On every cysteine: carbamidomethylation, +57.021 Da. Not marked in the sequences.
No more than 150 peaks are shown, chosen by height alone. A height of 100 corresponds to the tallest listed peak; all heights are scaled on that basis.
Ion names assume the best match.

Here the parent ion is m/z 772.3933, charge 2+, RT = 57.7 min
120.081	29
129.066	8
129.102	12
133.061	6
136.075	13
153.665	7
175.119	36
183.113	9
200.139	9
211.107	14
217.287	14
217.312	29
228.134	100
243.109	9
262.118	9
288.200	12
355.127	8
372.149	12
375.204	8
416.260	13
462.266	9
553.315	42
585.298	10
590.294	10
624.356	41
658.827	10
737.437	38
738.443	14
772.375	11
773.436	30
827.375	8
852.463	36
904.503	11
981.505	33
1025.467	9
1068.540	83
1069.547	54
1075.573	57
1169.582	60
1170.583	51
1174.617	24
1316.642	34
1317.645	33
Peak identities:
y1: 175.119
y2: 288.200
y3: 416.260
y4: 553.315
y5: 624.356
y6: 737.437
y7: 852.463
y8: 981.505
y9: 1068.540
y10: 1169.582
y10++: 585.298
y11: 1316.642
y11++: 658.827
b2: 228.134
b3: 375.204
b2-NH3: 211.107
a2: 200.139
int(NF): 262.118
F immonium: 120.081
y6 13C: 738.443
y9 13C: 1069.547
y10 13C: 1170.583
y11 13C: 1317.645
ID: LNFTSEDLAHQIR
Assignment confidence: 0.99
Elemental formula: C67H106N20O22
Precursor error: -4.5 ppm
Backbone bonds with an ion: 11 of 12
Neutral mass: 1542.772 Da
Stretches of unproven order: L1-N2

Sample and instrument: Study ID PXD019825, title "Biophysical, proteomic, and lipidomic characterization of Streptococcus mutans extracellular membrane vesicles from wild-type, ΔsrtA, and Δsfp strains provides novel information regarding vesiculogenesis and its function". The biological material was derived from Streptococcus mutans serotype C. Recorded for this sample: material: cytoplasmic membrane; medium: Terleckyj defined medium; genotype: srtA deletion. Enzymatic digestion was performed using trypsin. Spectra were acquired on Q Exactive HF.